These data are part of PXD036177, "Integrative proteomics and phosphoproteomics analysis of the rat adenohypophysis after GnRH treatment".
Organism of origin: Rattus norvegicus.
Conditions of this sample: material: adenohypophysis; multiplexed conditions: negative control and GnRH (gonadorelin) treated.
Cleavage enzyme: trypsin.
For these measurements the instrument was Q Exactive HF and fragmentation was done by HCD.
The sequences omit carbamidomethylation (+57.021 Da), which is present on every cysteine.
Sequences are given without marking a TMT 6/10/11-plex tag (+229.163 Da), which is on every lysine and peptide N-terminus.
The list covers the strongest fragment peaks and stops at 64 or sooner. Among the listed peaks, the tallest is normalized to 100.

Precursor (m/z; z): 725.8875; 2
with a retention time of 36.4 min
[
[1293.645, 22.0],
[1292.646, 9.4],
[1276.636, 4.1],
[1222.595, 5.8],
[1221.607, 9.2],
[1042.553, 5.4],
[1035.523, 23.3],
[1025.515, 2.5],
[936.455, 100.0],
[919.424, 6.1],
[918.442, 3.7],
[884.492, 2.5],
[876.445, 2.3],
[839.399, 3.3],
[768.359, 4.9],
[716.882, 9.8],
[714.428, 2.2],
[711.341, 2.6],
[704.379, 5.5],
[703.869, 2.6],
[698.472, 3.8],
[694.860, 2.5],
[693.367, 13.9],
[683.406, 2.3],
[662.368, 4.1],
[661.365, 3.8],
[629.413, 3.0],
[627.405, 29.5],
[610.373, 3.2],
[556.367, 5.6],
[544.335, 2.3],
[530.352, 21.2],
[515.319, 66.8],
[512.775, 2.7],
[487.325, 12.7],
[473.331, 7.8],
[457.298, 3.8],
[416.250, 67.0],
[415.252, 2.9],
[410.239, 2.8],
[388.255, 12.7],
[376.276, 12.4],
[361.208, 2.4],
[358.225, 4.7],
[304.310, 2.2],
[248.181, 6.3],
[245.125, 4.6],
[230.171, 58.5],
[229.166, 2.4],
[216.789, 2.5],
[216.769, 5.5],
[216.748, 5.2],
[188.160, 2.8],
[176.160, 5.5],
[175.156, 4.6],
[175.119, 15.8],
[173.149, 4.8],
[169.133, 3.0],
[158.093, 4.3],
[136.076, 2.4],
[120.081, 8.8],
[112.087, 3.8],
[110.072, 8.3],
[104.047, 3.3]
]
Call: WVPAGGSTGFSR [0.99]
Modifications: only the fixed ones
Explained intensity: 62%
Backbone bonds with an ion: 8 of 11
Protein: ENAH, actin regulator (Enah, A0A8I6GMP8)
Protein positions: 23-34
Organism: Rattus norvegicus
Observed mass: 1449.760 Da
Order not shown by the fragments: G6-S7, T8-G9, F10-S11
Marked peaks:
y1 +R: 175.119
y7: 711.341
y8 +G: 768.359
y9 +A: 839.399
y10 +P: 936.455
y11 +V: 1035.523
b1 +W: 416.250
b2 +V: 515.319
b4 +PA: 683.406
b7 +GGS: 884.492
b9 +TG: 1042.553
y1-17: 158.093
y2-17: 245.125
y10-18: 918.442
y10-17: 919.424
a1: 388.255
a2: 487.325
precursor-18^2+: 716.882
immonium R-17: 112.087
immonium F: 120.081
whole tag: 230.171